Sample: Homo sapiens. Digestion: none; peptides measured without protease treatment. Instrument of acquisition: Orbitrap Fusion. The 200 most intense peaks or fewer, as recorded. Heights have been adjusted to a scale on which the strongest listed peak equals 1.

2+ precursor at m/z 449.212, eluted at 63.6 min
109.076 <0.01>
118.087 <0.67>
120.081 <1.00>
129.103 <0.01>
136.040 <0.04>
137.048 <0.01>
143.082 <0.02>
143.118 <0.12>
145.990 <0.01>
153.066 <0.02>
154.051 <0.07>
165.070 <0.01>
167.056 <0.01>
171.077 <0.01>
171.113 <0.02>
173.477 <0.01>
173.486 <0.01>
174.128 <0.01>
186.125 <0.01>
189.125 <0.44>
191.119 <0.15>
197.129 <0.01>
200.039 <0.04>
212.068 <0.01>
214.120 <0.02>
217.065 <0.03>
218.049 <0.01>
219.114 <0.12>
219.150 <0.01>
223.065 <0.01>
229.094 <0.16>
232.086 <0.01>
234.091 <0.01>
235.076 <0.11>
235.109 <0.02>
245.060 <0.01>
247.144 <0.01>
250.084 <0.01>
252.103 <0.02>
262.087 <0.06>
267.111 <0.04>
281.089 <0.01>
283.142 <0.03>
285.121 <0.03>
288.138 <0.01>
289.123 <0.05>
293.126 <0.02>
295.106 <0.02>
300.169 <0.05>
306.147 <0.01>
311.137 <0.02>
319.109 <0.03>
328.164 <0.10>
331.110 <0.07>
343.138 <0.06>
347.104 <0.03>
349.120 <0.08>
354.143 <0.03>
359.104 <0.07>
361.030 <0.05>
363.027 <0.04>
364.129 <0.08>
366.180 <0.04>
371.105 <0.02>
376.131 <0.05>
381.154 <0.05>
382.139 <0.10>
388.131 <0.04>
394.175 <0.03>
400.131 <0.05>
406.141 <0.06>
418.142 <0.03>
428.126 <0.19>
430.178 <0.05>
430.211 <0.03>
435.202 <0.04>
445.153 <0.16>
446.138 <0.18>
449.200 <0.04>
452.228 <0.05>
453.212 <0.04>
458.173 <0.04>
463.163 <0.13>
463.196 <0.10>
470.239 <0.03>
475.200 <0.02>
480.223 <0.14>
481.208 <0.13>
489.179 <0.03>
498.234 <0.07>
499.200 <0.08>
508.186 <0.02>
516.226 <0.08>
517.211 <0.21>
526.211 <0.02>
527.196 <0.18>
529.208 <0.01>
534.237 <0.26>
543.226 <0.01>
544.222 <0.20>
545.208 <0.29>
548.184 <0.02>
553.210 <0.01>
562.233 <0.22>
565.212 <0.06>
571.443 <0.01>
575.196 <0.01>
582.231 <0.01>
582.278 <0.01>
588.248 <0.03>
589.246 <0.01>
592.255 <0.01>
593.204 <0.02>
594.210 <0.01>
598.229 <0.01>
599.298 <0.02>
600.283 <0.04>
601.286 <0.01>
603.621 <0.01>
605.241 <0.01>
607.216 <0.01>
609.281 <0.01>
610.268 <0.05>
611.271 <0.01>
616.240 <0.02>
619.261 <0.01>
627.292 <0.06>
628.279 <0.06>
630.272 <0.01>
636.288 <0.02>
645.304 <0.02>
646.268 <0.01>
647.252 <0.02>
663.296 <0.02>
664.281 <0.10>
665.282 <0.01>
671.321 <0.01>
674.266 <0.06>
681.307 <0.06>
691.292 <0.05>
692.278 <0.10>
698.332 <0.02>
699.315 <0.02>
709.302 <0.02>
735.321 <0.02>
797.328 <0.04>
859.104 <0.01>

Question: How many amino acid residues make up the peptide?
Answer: Its length is 9 residues.

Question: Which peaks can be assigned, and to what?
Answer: imm. F 120.08, y1+ 118.09, y2+ 189.13, b6-NH3+ 545.21, a6+ 534.24, b6+ 562.23, b6-H2O+ 544.22, b5-NH3+ 446.14, b5-H2O+ 445.15, NGG internal 229.09, FA-CO internal 191.12, b5+ 463.16, FA internal 219.11, b2+ 235.08, NGGV internal 328.16, b7-NH3+ 692.28, b3+ 349.12, b6-CH4SO+ 498.23, b3-H2O+ 331.11, a7+ 681.31, b4+ 406.14, M[Oxidation]N internal 262.09, M[Oxidation]NGG internal 376.13, b7-H2O+ 691.29, b4-H2O+ 388.13, b2-H2O+ 217.07, b3-CH4SO+ 285.12, M[Oxidation]NG internal 319.11, b7-CH4SO+ 645.30, b7+ 709.30, y2-H2O+ 171.11, GGV internal 214.12, M[Oxidation]N-CO internal 234.09, b2-CH4SO+ 171.08, VF-CO internal 219.15, VF internal 247.14

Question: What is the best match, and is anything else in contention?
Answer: SM[Oxidation]NGGVFAV
Estimated confidence: 99%

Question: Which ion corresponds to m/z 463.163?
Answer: The signal at m/z 463.163 corresponds to b5+, namely the first 5 residues (SMNGG), charge 1+.

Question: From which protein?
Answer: Cystine/glutamate transporter (SLC7A11, Q9UPY5), residues 330 to 338.

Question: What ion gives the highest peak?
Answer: The peak at m/z 120.081 is imm. F: the immonium ion of phenylalanine.